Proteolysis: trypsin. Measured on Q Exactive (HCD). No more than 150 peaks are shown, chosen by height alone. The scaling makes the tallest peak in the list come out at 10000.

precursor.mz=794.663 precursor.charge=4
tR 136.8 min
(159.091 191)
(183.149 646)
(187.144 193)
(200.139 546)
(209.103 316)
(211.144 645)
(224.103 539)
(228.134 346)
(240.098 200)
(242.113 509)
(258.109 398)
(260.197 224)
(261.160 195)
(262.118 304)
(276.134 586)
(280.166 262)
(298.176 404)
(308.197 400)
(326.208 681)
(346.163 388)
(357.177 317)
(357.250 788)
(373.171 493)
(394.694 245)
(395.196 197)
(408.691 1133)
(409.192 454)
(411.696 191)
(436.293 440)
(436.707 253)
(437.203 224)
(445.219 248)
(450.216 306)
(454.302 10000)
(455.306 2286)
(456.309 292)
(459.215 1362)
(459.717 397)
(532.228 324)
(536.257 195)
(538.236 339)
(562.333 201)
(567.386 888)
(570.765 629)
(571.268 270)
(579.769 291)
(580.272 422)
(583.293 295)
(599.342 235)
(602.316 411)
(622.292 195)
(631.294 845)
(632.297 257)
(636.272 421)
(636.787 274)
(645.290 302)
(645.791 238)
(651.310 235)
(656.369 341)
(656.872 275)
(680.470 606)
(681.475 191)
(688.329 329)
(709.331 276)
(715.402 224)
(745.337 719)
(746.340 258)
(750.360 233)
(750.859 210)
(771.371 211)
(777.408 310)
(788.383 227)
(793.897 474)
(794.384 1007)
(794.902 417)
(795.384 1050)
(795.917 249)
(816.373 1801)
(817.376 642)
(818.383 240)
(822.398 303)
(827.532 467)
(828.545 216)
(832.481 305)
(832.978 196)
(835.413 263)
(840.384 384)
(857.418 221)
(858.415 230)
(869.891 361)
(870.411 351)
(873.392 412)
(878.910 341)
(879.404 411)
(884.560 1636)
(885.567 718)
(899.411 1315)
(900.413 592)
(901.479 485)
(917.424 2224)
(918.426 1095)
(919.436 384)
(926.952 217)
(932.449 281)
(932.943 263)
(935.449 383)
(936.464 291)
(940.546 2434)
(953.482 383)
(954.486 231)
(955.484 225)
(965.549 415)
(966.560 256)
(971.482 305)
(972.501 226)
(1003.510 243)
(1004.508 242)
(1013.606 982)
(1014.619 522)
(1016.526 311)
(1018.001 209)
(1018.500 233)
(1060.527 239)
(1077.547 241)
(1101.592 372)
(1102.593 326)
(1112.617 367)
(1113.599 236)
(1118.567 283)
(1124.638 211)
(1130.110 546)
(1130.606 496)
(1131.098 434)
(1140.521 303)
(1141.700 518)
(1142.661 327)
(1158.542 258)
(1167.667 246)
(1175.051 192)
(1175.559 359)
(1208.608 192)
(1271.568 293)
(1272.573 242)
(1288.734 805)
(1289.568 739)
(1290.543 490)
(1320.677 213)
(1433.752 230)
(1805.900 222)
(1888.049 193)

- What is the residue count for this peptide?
  The peptide has 31 residues.

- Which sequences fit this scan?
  {"AHHADVGGATPGSMPLSTSIFQEGFIIPPLK": "99%"}

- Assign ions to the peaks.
  183.15 (int(PL-CO)), 209.10 (b2), 211.14 (int(PL)), 224.10 (int(PGS-H2O)), 240.10 (int(QE-H2O)), 242.11 (int(PGS)), 258.11 (int(QE)), 260.20 (y2), 261.16 (int(IF)), 276.13 (int(FQ)), 280.17 (int(PLS-H2O)), 298.18 (int(PLS)), 308.20 (int(IPP)), 346.16 (b3), 357.25 (y3), 373.17 (b8^2+), 408.69 (b9^2+), 409.19 (b9^2+ iso1), 436.29 (y4-H2O), 454.30 (y4), 455.31 (y4 iso1), 456.31 (y4 iso2), 459.22 (b10^2+), 459.72 (b10^2+ iso1), 532.23 (b5), 536.26 (b12^2+), 562.33 (y10-H2O^2+), 567.39 (y5), 570.77 (b13-H2O^2+), 571.27 (b13-H2O^2+ iso1), 579.77 (b13^2+), 583.29 (int(PGSMPL)), 599.34 (int(PLSTSI)), 631.29 (b6), 632.30 (b6 iso1), 645.29 (b14^2+), 645.79 (b14^2+ iso1), 680.47 (y6), 681.48 (y6 iso1), 745.34 (b8), 746.34 (b8 iso1), 750.36 (b16^2+), 750.86 (b16^2+ iso1), 788.38 (a9), 816.37 (b9), 817.38 (b9 iso1), 818.38 (b9 iso2), 827.53 (y7), 870.41 (b26^3+), 878.91 (b19-H2O^2+), 884.56 (y8), 885.57 (y8 iso1), 899.41 (b10-H2O), 900.41 (b10-H2O iso1), 917.42 (b10), 918.43 (b10 iso1), 919.44 (b10 iso2), 935.45 (b20-H2O^2+), 1013.61 (y9), 1124.64 (y10-NH3), 1130.11 (y21^2+), 1130.61 (y21^2+ iso1), 1131.10 (y21^2+ iso2), 1140.52 (b13-H2O), 1175.05 (b24^2+), 1175.56 (b24^2+ iso1), 1271.57 (b14-H2O), 1272.57 (b14-H2O iso1), 1288.73 (y11), 1289.57 (b14)

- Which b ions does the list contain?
  b2, b3, b5, b6, b8, b9, b10, b12, b13, b14, b16, b24 and b26.

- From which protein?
  N-methylhydantoinase B (hyuB, O67754), residues 121 to 151.